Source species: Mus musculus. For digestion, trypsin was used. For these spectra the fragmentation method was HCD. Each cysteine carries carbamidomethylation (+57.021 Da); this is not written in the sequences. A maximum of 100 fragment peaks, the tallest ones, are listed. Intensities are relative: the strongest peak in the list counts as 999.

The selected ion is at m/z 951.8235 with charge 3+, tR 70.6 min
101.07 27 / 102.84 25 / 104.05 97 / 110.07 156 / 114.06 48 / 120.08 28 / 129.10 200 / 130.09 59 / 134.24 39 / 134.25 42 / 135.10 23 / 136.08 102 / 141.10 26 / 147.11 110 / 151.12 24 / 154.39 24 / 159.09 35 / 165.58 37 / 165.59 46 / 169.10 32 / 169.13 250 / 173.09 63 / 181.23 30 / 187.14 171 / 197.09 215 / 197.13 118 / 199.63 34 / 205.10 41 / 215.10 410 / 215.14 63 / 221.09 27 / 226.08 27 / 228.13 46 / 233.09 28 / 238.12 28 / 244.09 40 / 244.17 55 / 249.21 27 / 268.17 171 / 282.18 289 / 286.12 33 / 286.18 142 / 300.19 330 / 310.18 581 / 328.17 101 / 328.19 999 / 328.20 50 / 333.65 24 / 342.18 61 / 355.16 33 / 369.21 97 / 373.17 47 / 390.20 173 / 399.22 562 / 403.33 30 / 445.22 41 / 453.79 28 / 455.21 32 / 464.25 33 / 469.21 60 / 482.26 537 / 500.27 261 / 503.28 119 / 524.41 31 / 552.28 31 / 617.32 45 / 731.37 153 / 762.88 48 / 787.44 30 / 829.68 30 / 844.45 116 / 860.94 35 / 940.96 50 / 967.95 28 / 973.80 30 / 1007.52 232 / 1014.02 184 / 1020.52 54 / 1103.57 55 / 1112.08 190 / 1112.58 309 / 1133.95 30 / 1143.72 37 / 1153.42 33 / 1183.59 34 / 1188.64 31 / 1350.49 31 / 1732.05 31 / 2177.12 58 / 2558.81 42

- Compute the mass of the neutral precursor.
  M = (m/z − 1.00728) × 3 = 2852.449 Da.

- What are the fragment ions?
  147.11,y1+ +K
390.20,y3+ +NE
503.28,y4+ +L
617.32,y5+ +N
731.37,y6+ +N
844.45,y7+ +I
1007.52,y8+ +Y
1014.02,y17++
1112.08,y19++ +PV
114.06,b1+ +(ac)-A
215.10,b2+ +T
328.19,b3+ +I
399.22,b4+ +A
500.27,b5+ +T
129.10,y1-H2O+
130.09,y1-NH3+
373.17,y3-NH3+
1103.57,y9-NH3+
197.09,b2-H2O+
310.18,b3-H2O+
482.26,b5-H2O+
300.19,a3+
169.13,internal PV-CO
173.09,internal AT
187.14,internal TI-CO
197.13,internal PV
205.10,internal TM-CO
215.14,internal TI
226.08,internal NE-H2O
228.13,internal IN
233.09,internal TM
244.09,internal NE
268.17,internal TIA-H2O
286.18,internal TIA
328.17,internal MPV
342.18,internal INN
104.05,imm(M)
110.07,imm(H)
136.08,imm(Y)
1112.58,y19++ isotope

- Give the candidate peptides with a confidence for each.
  (ac)-ATIATMPVPETRANHTIYINNLNEK
Match confidence: firm

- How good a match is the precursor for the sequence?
  m/z (calc) = 951.8236; error = -0.1 ppm.

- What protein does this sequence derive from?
  U1 small nuclear ribonucleoprotein A (Snrpa, Q62189), residues 2 to 26.

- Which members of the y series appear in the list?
  y1, y3, y4, y5, y6, y7, y8, y17 and y19.